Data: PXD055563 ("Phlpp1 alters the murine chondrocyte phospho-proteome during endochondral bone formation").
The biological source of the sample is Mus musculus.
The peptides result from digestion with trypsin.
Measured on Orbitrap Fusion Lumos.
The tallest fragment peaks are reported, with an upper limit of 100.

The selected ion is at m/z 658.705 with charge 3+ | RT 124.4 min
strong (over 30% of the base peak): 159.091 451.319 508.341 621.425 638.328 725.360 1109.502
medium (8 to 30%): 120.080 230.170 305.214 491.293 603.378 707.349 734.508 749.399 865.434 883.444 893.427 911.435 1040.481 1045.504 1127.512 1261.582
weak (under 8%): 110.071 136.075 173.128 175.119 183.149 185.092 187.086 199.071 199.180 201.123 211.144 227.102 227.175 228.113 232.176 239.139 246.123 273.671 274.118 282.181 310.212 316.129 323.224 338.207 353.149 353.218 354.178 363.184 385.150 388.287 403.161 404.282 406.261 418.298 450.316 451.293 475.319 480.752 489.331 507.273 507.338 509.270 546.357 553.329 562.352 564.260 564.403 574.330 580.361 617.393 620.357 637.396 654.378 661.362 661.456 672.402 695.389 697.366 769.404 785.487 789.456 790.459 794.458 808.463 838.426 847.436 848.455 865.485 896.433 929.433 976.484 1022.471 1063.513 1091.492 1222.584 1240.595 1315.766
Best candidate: [TMTpro]-WM[Oxidation]SWESILLGK[TMTpro] [0.99]
Monoisotopic mass: 1973.0942 Da
Explained intensity: 65%
Bonds covered: 10 of 10
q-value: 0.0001
From protein: Discoidin domain-containing receptor 2 (Ddr2, Q62371)
Residues: 752-762
Species: Mus musculus
Order taken from the database: none
Annotated peaks:
- 159.09: immonium W
- 173.13: internal SI-CO
- 199.18: internal IL-CO
- 201.12: internal SI
- 227.18: internal IL
- 246.12: internal SW-CO
- 274.12: internal SW
- 305.21: cleaved tag
- 316.13: internal WE
- 385.15: internal SWE-H2O
- 403.16: internal SWE
- 451.32: y1
- 491.29: b1
- 508.34: y2
- 574.33: b2-CH4SO
- 621.43: y3
- 638.33: b2
- 661.36: b3-CH4SO
- 697.37: a3
- 707.35: b3-H2O
- 725.36: b3
- 734.51: y4
- 847.44: b4-CH4SO
- 883.44: a4
- 893.43: b4-H2O
- 911.44: b4
- 976.48: b5-CH4SO
- 1022.47: b5-H2O
- 1040.48: b5
- 1063.51: b6-CH4SO
- 1109.50: b6-H2O
- 1127.51: b6
- 1222.58: b7-H2O
- 1240.60: b7